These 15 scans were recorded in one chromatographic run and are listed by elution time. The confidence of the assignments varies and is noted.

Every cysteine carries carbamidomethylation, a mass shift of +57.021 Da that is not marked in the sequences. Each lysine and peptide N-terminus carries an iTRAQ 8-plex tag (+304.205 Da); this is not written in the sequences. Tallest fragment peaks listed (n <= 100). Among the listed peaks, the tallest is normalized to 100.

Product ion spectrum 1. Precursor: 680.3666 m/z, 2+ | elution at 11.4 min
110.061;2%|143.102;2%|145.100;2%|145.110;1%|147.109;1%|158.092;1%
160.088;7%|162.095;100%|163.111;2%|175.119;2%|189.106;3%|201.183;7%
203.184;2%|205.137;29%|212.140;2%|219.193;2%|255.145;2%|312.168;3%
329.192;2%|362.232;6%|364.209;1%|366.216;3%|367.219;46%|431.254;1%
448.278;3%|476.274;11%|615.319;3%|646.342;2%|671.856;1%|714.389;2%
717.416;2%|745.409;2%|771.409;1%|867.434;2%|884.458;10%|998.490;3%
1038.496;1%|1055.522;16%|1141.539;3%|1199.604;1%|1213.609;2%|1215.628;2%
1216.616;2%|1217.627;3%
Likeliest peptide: GNP(+15.99)GVGTQGPR (high, 90%)
Peak labels: 476.274: b2; 884.458: y9; 362.232: b1; 312.168: y3-17; 448.278: a2; 615.319: y6; 998.490: y10; 255.145: y2-17; 646.342: b4; 867.434: y9-17; 329.192: y3; 175.119: y1; 745.409: b5; 714.389: y7; 717.416: a5; 158.092: y1-17; 671.856: precursor-17(2+); 771.409: y8

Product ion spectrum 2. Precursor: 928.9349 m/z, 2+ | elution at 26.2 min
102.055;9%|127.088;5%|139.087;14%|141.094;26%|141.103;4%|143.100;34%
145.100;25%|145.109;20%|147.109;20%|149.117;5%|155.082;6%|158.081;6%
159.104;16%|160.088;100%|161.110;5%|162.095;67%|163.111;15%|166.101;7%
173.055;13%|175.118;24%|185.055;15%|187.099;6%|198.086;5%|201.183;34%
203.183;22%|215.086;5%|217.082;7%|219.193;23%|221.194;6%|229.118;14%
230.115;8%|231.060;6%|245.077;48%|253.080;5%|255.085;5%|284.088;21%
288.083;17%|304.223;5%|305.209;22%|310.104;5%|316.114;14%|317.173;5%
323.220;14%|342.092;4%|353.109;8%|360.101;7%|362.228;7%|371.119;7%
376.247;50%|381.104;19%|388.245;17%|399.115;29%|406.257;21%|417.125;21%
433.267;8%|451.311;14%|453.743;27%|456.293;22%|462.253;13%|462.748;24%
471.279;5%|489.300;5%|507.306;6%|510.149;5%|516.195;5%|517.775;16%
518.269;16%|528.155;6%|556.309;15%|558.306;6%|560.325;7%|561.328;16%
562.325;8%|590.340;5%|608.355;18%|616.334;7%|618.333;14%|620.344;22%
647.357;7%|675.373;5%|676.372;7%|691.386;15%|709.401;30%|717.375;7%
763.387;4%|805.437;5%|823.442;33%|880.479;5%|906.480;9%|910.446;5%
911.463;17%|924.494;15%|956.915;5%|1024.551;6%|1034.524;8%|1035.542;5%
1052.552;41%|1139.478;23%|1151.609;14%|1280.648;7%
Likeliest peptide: TTTTNTQVEGDDEAA (very high, 99%)
Peak labels: 1052.552: b7; 823.442: b5; 709.401: b4; 305.209: tag ion; 406.257: b1; 608.355: b3; 691.386: b4-18; 924.494: b6; 1151.609: b8; 102.055: E immonium; 906.480: b6-18; 1034.524: b7-18; 1280.648: b9; 507.306: b2; 1024.551: a7; 805.437: b5-18; 590.340: b3-18; 1035.542: b7-17; 489.300: b2-18

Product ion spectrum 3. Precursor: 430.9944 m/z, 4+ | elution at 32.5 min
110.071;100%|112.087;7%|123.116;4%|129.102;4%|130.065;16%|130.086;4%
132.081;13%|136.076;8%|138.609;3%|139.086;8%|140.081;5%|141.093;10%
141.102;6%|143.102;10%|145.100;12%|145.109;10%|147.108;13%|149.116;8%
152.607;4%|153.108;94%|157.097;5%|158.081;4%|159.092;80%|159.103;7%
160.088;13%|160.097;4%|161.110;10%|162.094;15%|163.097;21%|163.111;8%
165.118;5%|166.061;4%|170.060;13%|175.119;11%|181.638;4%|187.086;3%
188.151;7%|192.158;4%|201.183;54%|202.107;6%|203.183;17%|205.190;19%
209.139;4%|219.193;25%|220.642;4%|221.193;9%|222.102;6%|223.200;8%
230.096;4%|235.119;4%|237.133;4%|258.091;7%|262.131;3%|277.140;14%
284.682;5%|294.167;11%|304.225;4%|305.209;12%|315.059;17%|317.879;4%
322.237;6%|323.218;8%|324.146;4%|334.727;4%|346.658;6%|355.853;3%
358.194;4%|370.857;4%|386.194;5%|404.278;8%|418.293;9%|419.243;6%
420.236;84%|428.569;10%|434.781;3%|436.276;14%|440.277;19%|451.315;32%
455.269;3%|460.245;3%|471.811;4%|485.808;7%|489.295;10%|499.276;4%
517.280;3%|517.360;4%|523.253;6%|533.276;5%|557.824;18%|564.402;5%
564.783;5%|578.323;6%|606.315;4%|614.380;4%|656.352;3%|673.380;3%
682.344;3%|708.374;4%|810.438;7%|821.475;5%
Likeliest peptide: DWHRPCLK picked at isotope +1 (very high, 99%)
Peak labels: 110.071: H immonium; 420.236: b1; 159.092: W immonium; 451.315: y1; 557.824: y6(2+); 305.209: tag ion; 489.295: y5(2+); 112.087: R-17 immonium; 578.323: a2; 821.475: y4; 564.402: y2; 386.194: b6(3+); 606.315: b2; 160.097: W immonium M+1

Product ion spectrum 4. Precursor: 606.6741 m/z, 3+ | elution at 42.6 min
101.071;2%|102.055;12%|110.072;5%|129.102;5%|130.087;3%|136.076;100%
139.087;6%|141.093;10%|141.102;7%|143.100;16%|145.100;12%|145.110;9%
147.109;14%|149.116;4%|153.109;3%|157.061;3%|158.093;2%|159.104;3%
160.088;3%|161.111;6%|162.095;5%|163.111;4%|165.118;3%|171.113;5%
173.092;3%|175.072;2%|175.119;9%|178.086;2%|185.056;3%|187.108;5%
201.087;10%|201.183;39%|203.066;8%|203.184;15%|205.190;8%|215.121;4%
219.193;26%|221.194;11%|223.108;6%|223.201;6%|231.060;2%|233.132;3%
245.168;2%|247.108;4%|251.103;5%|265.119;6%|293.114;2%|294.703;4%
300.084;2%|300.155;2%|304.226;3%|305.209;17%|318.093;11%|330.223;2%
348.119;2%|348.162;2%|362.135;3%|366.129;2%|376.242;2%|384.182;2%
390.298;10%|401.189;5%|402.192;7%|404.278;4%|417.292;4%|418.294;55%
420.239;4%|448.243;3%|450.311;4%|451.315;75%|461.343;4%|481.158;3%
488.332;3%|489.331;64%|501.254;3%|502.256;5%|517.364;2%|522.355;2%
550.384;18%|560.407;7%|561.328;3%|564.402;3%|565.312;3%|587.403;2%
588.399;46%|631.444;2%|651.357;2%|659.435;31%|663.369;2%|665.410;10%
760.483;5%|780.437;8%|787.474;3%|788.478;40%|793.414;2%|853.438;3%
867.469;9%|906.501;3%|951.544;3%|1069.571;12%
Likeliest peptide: IAVAQ(+0.98)YSDDVK (very high, 99%)
Peak labels: 136.076: Y immonium; 451.315: y1; 489.331: b2; 418.294: b1; 588.399: b3; 788.478: b5; 659.435: b4; 550.384: y2; 305.209: tag ion; 318.093: internal SDD; 665.410: y3; 201.087: internal AQ(+0.98); 390.298: a1; 867.469: y5; 203.066: internal SD; 780.437: y4; 560.407: a3; 223.108: internal YS-28; 265.119: internal Q(+0.98)Y-28; 760.483: a5; 171.113: internal AV; 251.103: internal YS; 173.092: internal AQ(+0.98)-28; 185.056: internal SD-18; 951.544: b6; 175.072: internal SD-28; 348.119: internal YSD-18; 366.129: internal YSD; 300.155: internal VAQ(+0.98); 631.444: a4; 231.060: internal DD; 293.114: internal Q(+0.98)Y

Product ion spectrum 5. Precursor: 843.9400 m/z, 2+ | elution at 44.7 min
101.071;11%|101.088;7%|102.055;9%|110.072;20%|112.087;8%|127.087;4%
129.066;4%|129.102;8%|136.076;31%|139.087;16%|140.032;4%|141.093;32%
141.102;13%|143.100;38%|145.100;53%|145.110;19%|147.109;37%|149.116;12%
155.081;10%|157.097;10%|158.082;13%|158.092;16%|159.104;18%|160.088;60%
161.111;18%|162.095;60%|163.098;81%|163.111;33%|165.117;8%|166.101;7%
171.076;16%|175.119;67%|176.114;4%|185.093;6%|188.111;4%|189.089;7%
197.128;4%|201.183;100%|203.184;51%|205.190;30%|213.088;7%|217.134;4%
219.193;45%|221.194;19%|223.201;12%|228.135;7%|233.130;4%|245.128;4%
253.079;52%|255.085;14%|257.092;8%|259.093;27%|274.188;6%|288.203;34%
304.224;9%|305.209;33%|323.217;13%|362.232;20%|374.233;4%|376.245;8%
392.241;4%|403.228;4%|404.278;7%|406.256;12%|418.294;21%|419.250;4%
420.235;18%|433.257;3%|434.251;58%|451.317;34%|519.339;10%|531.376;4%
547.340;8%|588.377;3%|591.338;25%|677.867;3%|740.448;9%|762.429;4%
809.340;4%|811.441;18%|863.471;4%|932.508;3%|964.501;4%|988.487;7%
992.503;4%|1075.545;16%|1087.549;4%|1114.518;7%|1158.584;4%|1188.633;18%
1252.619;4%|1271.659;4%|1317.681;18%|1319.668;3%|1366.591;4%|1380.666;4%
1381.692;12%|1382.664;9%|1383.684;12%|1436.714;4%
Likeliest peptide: EIM(+15.99)ENYNIALR picked at isotope +1 (low, 40%); or something unlisted (low, 60%)
Peak labels: 175.119: y1; 434.251: b1; 288.203: y2; 136.076: Y immonium; 1188.633: y10-64; 811.441: precursor-64(2+); 1075.545: y9-64; 158.092: y1-17; 406.256: a1; 519.339: a2; 102.055: E immonium; 112.087: R-17 immonium; 547.340: b2; 1252.619: y10; 1380.666: b9-18; 992.503: y8; 863.471: y7

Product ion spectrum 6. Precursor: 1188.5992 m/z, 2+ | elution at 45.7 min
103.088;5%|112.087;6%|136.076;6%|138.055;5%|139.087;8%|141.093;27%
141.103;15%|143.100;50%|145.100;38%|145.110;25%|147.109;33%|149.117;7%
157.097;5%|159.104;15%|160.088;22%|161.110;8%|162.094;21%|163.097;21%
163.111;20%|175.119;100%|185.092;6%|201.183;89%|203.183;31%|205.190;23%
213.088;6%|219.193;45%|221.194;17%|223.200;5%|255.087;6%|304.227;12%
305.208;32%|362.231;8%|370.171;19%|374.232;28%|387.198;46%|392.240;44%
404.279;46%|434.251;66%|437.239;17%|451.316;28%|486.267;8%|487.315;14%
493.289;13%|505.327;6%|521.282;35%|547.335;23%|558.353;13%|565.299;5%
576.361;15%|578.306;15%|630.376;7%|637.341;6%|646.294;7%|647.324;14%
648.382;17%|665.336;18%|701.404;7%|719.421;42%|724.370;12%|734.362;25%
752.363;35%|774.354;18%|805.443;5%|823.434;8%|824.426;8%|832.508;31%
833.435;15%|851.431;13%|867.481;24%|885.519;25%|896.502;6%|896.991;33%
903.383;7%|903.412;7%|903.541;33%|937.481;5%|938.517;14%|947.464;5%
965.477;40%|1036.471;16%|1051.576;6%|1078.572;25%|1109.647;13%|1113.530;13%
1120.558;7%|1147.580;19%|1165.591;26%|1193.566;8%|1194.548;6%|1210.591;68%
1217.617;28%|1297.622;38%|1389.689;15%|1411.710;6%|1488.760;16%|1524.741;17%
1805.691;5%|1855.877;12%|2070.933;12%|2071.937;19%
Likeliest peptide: SEGSSVNLSPPLEQCVPDR picked at isotope +1 (very high, 99%)
Peak labels: 175.119: y1; 1210.591: y10; 387.198: y3; 392.240: b1; 965.477: b7; 1297.622: y11; 521.282: b2; 752.363: b5; 1165.591: b9; 734.362: b5-18; 1078.572: b8; 1147.580: b9-18; 370.171: y3-17; 774.354: y6; 665.336: b4; 1524.741: y13; 437.239: internal PPLE; 833.435: b6-18; 578.306: b3; 647.324: b4-18; 851.431: b6; 493.289: a2; 1113.530: y9; 724.370: a5; 486.267: y4; 1193.566: y10-17; 903.412: y7; 646.294: y5; 637.341: a4; 112.087: R-17 immonium; 565.299: internal PPLEQ; 947.464: b7-18; 937.481: a7

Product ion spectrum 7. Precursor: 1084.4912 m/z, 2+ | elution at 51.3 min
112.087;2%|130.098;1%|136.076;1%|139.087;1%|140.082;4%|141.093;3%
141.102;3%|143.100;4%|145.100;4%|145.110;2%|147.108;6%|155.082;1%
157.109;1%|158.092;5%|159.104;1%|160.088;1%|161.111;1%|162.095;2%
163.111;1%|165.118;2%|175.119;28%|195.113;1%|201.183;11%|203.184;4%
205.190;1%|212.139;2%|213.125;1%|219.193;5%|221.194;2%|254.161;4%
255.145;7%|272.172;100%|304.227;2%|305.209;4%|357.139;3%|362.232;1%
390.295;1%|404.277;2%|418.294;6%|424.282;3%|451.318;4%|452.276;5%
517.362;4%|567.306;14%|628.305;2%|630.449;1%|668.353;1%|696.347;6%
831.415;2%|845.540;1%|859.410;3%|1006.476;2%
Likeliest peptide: FDEYFSQSCAPGSDPR picked at isotope +1 (very high, 99%)
Peak labels: 272.172: y2; 175.119: y1; 567.306: b2; 255.145: y2-17; 696.347: b3; 452.276: b1; 158.092: y1-17; 305.209: tag ion; 254.161: y2-18; 859.410: b4; 357.139: internal PGSD; 424.282: a1; 112.087: R-17 immonium; 628.305: y6; 831.415: a4; 1006.476: b5; 157.109: y1-18; 668.353: a3; 136.076: Y immonium; 155.082: internal PG

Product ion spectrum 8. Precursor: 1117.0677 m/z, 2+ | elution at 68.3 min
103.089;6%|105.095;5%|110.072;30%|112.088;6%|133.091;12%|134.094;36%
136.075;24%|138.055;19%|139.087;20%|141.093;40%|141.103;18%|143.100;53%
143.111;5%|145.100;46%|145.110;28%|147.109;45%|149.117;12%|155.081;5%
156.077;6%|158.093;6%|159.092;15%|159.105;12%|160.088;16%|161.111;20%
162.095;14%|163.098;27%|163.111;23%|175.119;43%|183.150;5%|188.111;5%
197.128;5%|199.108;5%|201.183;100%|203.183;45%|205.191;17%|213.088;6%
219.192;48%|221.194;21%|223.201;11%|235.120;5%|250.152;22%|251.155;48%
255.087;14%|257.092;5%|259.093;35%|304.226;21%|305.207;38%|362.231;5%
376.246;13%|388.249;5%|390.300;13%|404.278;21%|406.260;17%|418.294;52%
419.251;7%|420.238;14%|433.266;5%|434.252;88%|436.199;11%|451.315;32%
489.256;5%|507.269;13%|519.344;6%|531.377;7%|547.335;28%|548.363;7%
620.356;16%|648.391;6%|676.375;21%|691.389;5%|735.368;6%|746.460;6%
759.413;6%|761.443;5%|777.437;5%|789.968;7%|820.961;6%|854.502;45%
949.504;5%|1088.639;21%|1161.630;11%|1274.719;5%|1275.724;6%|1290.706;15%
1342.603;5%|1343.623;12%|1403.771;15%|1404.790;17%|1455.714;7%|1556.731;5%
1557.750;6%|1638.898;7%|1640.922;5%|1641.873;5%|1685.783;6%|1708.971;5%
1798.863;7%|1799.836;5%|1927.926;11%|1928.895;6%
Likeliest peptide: ELETLTTNYQWLCTR picked at isotope +1 (very high, 99%)
Peak labels: 434.252: b1; 175.119: y1; 547.335: b2; 136.075: Y immonium; 676.375: b3; 406.260: a1; 159.092: W immonium; 436.199: y3; 1455.714: y11; 1798.863: y14; 519.344: a2; 735.368: y5; 759.413: b4-18; 112.088: R-17 immonium; 1685.783: y13; 158.093: y1-17; 648.391: a3; 1342.603: y10; 777.437: b4; 1556.731: y12

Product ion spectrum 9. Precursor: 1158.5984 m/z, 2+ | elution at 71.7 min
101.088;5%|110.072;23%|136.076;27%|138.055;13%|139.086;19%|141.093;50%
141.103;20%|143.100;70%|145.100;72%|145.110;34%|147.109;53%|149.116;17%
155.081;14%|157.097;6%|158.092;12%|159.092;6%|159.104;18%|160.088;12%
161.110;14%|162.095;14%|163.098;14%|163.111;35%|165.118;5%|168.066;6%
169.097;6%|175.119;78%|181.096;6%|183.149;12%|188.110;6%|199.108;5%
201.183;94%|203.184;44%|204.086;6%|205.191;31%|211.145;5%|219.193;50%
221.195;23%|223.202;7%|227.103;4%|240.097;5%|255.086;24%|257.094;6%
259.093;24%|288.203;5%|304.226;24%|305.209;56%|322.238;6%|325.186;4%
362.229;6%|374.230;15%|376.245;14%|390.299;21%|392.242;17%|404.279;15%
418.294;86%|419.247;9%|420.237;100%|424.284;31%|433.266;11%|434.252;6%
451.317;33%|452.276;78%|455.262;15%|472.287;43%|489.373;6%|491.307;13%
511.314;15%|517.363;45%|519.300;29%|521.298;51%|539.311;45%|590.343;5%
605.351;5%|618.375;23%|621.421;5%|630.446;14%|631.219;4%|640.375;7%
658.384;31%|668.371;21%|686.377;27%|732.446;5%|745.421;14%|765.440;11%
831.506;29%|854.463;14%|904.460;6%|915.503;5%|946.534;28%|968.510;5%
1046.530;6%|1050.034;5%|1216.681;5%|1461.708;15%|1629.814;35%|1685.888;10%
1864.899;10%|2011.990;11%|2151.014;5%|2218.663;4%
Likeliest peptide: FSFPAPSSEDDVFIPTVR picked at isotope +1 (very high, 99%)
Peak labels: 452.276: b1; 175.119: y1; 521.298: b2-18; 539.311: b2; 472.287: y4; 1629.814: y15; 658.384: a3; 424.284: a1; 831.506: y7; 946.534: y8; 686.377: b3; 668.371: b3-18; 1461.708: y13; 511.314: a2; 455.262: y4-17; 854.463: b5; 158.092: y1-17; 732.446: y6; 631.219: internal PSSEDD

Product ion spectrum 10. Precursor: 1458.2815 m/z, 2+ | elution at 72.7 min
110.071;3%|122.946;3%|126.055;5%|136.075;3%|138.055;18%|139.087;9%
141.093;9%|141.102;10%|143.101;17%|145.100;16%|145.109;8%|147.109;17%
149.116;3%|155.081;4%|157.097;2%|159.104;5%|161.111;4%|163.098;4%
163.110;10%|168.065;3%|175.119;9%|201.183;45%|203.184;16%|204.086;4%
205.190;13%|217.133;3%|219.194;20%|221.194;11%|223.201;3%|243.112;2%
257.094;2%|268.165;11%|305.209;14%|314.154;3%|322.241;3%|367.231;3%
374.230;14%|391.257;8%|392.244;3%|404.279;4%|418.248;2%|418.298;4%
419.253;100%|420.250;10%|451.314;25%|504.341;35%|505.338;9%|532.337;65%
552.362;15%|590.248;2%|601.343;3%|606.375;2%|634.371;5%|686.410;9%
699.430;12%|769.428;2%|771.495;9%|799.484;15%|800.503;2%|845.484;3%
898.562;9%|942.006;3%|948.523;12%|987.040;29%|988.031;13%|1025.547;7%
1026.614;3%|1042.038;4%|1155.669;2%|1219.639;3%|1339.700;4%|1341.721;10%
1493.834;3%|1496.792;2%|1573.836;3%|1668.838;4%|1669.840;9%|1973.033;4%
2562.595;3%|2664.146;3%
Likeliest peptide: NLPGLVQEGEPFSEEATLFTK picked at isotope +1 (very high, 99%)
Peak labels: 419.253: b1; 532.337: b2; 504.341: a2; 451.314: y1; 552.362: y2; 305.209: tag ion; 699.430: y3; 268.165: internal LPG; 1341.721: b10; 898.562: b6; 686.410: b4; 391.257: a1; 1573.836: y11; 1026.614: b7; 367.231: internal PGLV; 1155.669: b8

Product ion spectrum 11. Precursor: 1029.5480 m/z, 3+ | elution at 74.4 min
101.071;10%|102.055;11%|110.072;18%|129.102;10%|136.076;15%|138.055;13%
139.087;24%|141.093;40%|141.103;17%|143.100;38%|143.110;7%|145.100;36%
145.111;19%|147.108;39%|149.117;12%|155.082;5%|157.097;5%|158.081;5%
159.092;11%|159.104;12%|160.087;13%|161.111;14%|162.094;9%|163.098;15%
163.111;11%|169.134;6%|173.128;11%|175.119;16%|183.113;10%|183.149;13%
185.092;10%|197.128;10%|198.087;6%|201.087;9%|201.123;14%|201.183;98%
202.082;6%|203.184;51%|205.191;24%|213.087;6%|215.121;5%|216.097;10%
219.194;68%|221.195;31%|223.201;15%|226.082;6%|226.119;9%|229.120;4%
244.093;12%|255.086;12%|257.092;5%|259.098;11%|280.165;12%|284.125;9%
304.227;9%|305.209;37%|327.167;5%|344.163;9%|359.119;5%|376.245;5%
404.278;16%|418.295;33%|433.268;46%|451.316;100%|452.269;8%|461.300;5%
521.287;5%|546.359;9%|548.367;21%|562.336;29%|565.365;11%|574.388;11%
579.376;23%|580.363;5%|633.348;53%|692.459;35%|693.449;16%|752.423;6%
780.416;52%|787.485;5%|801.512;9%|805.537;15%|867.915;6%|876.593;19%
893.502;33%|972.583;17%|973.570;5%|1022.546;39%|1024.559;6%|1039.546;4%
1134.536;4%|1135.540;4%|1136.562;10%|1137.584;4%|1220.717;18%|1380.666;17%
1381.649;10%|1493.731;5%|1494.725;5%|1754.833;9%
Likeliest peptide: QEAFLENEDLGNSLGSAEALLQK picked at isotope +2 (high, 85%); or QEAFLEN(+0.98)EDLGNSLGSAEALLQK picked at isotope +1 (very low, 10%)
Peak labels under the best match: 451.316: y1; 633.348: b3; 780.416: b4; 433.268: b1; 1022.546: b6; 692.459: y3; 893.502: b5; 579.376: y2; 876.593: y5; 1220.717: y9; 1380.666: b9; 805.537: y4; 102.055: E immonium; 101.071: Q immonium; 216.097: internal GSA; 198.087: internal GSA-18; 752.423: a4; 359.119: internal NED; 1494.725: b10 M+1; 1493.731: b10

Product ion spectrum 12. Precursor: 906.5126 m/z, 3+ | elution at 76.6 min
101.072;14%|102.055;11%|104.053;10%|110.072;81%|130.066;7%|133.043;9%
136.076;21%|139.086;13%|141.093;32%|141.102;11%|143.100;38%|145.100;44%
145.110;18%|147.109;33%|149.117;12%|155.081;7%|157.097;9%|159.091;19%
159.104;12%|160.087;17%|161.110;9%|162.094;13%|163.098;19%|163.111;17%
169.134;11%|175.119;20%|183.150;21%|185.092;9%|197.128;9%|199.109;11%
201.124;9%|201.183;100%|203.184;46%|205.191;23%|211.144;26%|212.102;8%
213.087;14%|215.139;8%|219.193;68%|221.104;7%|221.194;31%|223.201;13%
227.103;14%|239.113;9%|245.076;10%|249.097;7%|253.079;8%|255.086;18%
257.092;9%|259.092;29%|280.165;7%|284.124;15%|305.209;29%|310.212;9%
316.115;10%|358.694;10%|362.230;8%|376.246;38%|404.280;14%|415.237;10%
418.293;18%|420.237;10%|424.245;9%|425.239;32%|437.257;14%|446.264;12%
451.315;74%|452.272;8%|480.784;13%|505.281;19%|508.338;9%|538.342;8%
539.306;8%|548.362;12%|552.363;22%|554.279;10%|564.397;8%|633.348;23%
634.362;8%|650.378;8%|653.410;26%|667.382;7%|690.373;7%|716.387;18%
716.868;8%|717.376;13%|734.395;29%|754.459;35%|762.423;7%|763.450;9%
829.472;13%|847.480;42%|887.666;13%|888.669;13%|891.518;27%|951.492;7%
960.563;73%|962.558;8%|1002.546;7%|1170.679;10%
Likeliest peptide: AEQTILPLVDEALQHTTTK picked at isotope +1 (high, 95%)
Peak labels: 110.072: H immonium; 451.315: y1; 960.563: b6; 847.480: b5; 376.246: b1; 754.459: y4; 425.239: internal PLVD; 305.209: tag ion; 734.395: b4; 891.518: y5; 653.410: y3; 633.348: b3; 552.363: y2; 716.387: b4-18; 437.257: y5-18(2+); 101.072: Q immonium; 717.376: b4-17; 829.472: b5-18; 446.264: y5(2+); 102.055: E immonium; 554.279: internal PLVDE; 316.115: internal DEA; 310.212: internal PLV; 1002.546: y6-17

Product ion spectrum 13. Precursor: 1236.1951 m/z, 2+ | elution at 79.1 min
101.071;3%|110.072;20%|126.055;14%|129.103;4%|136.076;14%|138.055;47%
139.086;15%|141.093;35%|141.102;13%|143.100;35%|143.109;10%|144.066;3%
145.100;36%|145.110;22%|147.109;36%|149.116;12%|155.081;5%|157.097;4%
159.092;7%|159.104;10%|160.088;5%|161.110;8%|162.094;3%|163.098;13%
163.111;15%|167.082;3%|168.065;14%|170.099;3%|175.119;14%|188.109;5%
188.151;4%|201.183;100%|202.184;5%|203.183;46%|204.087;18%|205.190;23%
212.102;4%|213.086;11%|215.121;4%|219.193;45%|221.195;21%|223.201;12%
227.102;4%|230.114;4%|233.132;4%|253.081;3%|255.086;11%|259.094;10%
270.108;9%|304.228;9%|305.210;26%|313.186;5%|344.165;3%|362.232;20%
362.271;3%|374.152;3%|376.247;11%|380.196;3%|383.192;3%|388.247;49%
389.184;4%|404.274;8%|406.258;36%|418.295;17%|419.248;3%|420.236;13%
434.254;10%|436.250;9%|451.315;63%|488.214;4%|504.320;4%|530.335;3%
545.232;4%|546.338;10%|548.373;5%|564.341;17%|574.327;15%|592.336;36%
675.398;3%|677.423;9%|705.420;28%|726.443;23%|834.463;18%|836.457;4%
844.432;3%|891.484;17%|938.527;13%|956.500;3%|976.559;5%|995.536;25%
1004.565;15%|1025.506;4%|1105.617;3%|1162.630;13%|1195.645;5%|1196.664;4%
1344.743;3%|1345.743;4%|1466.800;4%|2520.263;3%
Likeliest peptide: TWIEGLTGLSIGPDFQK picked at isotope +1 (very high, 99%)
Peak labels: 451.315: y1; 406.258: b1; 592.336: b2; 705.420: b3; 305.210: tag ion; 995.536: y6; 726.443: y3; 834.463: b4; 564.341: a2; 891.484: b5; 574.327: b2-18; 1004.565: b6; 938.527: y5; 1162.630: b8; 677.423: a3; 270.108: internal GPD; 159.092: W immonium; 1195.645: y8; 1345.743: b10-18 M+1; 1466.800: y11; 488.214: internal PDFQ; 101.071: Q immonium; 1105.617: b7; 383.192: internal IGPD; 1344.743: b10-18

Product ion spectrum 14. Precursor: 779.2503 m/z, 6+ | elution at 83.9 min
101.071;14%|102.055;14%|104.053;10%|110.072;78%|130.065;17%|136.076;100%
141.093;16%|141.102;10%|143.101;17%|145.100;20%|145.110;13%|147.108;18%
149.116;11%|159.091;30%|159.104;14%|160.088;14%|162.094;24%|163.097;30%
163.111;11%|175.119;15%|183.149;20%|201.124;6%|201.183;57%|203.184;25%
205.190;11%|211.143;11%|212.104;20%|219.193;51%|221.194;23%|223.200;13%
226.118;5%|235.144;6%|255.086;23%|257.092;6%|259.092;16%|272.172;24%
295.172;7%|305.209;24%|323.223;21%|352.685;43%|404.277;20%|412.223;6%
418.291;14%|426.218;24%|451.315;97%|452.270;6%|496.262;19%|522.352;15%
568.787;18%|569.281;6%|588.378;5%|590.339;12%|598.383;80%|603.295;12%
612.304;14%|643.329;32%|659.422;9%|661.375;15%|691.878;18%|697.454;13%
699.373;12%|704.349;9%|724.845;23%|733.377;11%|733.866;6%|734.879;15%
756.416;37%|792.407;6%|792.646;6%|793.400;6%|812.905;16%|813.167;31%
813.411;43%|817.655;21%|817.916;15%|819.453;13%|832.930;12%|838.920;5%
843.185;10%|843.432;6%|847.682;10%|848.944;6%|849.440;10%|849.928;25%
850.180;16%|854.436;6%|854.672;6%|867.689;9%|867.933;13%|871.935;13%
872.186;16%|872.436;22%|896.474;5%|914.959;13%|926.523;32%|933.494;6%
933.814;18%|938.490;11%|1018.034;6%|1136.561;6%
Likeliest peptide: VMDRPGNYVEPTIVTGLGHDASIAHTETFAPILYVFK picked at isotope +3 (low, 45%); or VMDRPGN(+0.98)YVEPTIVTGLGHDASIAHTETFAPILYVFK picked at isotope +2 (very low, 15%); or something unlisted (low, 40%)
Peak labels under the best match: 136.076: Y immonium; 451.315: y1; 598.383: y2; 110.072: H immonium; 926.523: y13-18(2+); 305.209: tag ion; 724.845: b10-17(2+); 404.277: b1; 102.055: E immonium; 697.454: y3; 733.377: b10(2+); 938.490: b14(2+); 104.053: M immonium; 933.494: b24(3+)

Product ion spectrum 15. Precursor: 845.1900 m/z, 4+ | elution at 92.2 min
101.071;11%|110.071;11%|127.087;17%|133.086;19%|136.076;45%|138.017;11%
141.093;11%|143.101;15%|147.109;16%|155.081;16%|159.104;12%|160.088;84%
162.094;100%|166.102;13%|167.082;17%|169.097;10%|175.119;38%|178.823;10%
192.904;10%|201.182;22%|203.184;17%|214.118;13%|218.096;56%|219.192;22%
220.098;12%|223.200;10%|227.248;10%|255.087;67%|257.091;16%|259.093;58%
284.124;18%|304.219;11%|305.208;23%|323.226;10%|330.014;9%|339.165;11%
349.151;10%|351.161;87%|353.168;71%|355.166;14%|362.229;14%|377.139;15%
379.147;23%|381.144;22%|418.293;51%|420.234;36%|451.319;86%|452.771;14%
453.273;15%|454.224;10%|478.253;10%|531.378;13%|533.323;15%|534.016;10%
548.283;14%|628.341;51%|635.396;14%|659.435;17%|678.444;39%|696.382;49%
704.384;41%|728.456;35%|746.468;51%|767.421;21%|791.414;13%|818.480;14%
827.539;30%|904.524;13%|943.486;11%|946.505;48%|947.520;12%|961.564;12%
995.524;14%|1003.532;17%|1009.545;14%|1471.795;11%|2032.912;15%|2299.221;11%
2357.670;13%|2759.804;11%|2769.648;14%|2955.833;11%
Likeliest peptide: GDINIEGPSM(+15.99)NIEGPDLNVEGPEGGLK picked at isotope +2 (low, 40%); or GDINIEGP(+15.99)SMNIEGPDLNVEGPEGGLK picked at isotope +2 (very low, 20%); or GDINIEGPSMNIEGP(+15.99)DLNVEGPEGGLK picked at isotope +2 (very low, 20%); or something unlisted (very low, 20%)
Peak labels under the best match: 451.319: y1; 946.505: b6; 704.384: b4; 678.444: y4; 1003.532: b7; 453.273: y6(2+) M+1; 362.229: b1; 452.771: y6(2+); 904.524: y6; 961.564: y7

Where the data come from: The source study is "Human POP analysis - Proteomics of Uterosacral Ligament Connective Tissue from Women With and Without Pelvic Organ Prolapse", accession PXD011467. Source species: Homo sapiens. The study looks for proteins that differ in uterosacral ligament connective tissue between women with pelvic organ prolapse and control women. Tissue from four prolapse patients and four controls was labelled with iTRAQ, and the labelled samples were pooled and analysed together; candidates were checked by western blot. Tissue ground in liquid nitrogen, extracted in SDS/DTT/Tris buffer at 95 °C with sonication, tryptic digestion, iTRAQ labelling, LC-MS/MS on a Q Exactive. Conditions of this sample: material: uterosacral ligament connective tissue. Peptides were generated by digestion with trypsin. Analysis was carried out on Q Exactive.